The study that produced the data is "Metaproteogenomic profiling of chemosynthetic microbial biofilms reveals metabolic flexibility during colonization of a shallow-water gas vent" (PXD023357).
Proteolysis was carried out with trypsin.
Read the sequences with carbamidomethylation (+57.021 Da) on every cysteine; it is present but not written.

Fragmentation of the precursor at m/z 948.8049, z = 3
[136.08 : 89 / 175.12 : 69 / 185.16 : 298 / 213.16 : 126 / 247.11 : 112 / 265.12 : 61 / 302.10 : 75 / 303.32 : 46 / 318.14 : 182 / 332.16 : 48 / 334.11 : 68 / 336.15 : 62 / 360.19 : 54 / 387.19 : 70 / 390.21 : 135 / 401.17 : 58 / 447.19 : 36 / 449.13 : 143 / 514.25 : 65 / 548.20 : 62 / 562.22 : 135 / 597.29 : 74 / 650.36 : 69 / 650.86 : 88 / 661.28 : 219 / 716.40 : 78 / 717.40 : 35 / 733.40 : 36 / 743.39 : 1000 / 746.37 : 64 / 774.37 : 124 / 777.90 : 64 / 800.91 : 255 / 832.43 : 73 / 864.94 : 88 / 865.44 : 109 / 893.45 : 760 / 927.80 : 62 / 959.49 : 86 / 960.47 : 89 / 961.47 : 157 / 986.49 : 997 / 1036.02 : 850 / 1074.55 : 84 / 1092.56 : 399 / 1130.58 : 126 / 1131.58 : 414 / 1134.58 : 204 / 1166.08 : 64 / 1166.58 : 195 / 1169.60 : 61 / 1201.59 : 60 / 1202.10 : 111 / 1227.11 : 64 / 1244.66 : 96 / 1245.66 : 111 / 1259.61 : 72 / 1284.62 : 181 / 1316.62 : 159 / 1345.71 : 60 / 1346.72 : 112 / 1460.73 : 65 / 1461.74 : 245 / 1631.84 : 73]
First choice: VLDDAM[Oxidation]IVWGQN[Deamidated]GEALRPEQGYPIR
Chance of being right: 0.98
Modified residues: oxidation on M6 and deamidation on N12; Formula: C125H194N34O40S; Calculated monoisotopic mass: 2843.3912 Da; Matched intensity: 69%; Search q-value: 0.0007; Neutral mass: 2843.393 Da
Assigned peaks: imm. Y at 136.08, y1 at 175.12, a2 at 185.16, b2 at 213.16, int(DDA) at 302.10, int(GYP) at 318.14, int(AM[Oxidation]I) at 332.16, int(DAM[Oxidation]) at 334.11, int(M[Oxidation]IV) at 360.19, int(DAM[Oxidation]I) at 447.19, int(DDAM[Oxidation]) at 449.13, b5 at 514.25, b6-CH4SO at 597.29, y11²⁺ at 650.36, y11²⁺+i at 650.86, b6 at 661.28, y6 at 733.40, y13²⁺ at 743.39, a7 at 746.37, b7 at 774.37, y14²⁺ at 800.91, y15²⁺ at 864.94, y15²⁺+i at 865.44, y16²⁺ at 893.45, y8 at 959.49, y17²⁺ at 986.49, y18²⁺ at 1036.02, y19²⁺ at 1092.56, y20²⁺ at 1166.08, y21-CH4SO²⁺ at 1169.60, y21²⁺ at 1201.59, y21²⁺+i at 1202.10, y23-CH4SO²⁺ at 1284.62, y23²⁺ at 1316.62